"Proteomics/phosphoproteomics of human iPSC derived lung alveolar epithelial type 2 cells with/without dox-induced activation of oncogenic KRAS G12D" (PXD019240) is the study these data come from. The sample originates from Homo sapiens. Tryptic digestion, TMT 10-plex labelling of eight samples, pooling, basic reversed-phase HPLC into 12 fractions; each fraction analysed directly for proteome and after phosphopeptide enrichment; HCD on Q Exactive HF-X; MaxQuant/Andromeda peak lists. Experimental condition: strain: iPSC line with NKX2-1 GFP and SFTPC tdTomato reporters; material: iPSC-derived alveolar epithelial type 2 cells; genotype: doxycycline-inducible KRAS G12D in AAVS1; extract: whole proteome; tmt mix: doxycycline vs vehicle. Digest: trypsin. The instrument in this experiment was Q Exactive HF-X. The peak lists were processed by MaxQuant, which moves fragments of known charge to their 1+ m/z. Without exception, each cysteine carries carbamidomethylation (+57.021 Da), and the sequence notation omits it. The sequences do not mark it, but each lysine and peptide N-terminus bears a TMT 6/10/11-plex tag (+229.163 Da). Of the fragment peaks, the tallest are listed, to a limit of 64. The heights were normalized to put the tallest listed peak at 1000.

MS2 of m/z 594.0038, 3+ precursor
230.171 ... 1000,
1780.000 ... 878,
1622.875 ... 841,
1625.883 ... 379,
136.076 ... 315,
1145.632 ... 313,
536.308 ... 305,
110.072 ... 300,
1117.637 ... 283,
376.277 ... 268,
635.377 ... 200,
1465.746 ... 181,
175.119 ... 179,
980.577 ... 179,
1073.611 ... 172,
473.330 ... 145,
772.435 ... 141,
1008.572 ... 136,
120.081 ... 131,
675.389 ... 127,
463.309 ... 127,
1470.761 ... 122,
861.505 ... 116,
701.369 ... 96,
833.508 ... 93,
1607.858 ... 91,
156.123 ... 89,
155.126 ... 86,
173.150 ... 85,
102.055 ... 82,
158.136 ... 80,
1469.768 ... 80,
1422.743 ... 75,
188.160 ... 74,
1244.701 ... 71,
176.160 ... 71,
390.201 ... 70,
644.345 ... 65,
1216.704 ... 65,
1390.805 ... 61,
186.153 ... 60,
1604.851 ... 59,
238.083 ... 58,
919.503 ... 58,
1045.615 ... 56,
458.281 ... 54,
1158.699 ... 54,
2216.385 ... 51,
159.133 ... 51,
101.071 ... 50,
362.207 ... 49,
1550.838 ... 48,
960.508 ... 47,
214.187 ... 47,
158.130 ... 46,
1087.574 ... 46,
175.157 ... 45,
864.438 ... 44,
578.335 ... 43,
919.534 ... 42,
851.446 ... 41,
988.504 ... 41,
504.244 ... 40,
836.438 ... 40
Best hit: CNKFHVCK
Estimated probability: 0.99
Modified residues: only the fixed ones | Chemical formula: C70[13C]12H133N18[15N]3O18S2 | Precursor error: +0.2 ppm | Explained intensity: 51% | Bond coverage: 7 of 7 | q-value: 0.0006 | Protein: Zinc finger CCCH-type antiviral protein 1-like (ZC3HAV1L, Q96H79) | Protein positions: 188-195 | Species: Homo sapiens
Ions assigned: 376.28: y1, 536.31: y2, 635.38: y3, 772.44: y4, 919.50: y5, 1390.81: y7, 390.20: b1, 504.24: b2, 861.51: b3, 1008.57: b4, 1145.63: b5, 1244.70: b6, 362.21: a1, 833.51: a3, 980.58: a4, 1117.64: a5, 1216.70: a6, 1780.00: p, 110.07: immonium H, 120.08: immonium F, 230.17: whole tag